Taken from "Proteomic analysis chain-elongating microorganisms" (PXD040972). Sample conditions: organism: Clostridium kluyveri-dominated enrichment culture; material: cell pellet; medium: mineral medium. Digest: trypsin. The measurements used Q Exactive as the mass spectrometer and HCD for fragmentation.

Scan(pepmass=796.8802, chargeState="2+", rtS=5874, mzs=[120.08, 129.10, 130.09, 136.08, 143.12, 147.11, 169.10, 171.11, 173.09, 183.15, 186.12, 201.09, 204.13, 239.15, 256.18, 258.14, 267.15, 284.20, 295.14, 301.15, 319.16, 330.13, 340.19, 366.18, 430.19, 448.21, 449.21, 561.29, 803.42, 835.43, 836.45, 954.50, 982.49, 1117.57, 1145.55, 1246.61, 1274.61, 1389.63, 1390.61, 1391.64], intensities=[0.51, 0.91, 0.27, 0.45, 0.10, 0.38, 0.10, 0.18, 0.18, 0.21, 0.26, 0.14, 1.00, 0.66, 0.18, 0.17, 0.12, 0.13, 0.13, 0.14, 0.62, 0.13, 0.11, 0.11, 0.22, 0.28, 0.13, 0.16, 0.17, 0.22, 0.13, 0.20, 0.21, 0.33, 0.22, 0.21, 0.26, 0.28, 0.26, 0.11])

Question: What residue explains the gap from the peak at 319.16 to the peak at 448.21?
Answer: Subtraction gives 129.05, which matches the residue mass of glutamate (E) (129.04).

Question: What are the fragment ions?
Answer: y1 +K 147.11; y2 +G 204.13; y3 +N[+0.9840] 319.16; y4 +E 448.21; b2 +VR 256.18; b7 835.43; b8 +F 982.49; b9 +Y 1145.55; b10 +E 1274.61; b11 +N[+0.9840] 1389.63; y1-H2O 129.10; y1-NH3 130.09; y2-H2O 186.12; y3-H2O 301.15; y4-H2O 430.19; b2-NH3 239.15; a8 954.50; a9 1117.57; a10 1246.61; Imm-F 120.08; Imm-Y 136.08

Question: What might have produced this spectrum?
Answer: VRPFGFMFYEN[+0.9840]GK, firm